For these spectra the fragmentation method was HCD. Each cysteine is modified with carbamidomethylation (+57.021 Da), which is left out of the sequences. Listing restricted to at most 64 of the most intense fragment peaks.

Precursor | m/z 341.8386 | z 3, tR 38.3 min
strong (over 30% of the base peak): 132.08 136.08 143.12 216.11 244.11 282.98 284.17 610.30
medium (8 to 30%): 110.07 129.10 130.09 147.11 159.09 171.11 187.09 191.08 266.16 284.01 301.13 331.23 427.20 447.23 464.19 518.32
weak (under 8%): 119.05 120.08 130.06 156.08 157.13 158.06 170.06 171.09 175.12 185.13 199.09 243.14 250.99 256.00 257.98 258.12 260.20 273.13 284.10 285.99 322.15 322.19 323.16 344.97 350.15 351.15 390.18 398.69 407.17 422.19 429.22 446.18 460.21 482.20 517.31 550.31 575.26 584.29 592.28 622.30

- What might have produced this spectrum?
  1. GLGWYYHK (confidence 99%)

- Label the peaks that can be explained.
  immonium H = 110.07 | y1-H2O = 129.10 | y1-NH3 = 130.09 | immonium Y = 136.08 | a2 = 143.12 | y1 = 147.11 | immonium W = 159.09 | b2 = 171.11 | internal GW-CO = 216.11 | internal GW = 244.11 | y2-H2O = 266.16 | internal YH-CO = 273.13 | y2 = 284.17 | internal YH = 301.13 | internal WY-CO = 322.15 | internal WY = 350.15 | y5-NH3²⁺ = 390.18 | y5²⁺ = 398.69 | internal GWY = 407.17 | y6²⁺ = 427.20 | y3-H2O = 429.22 | y3 = 447.23 | internal YYH = 464.19 | y4-H2O = 592.28 | y4 = 610.30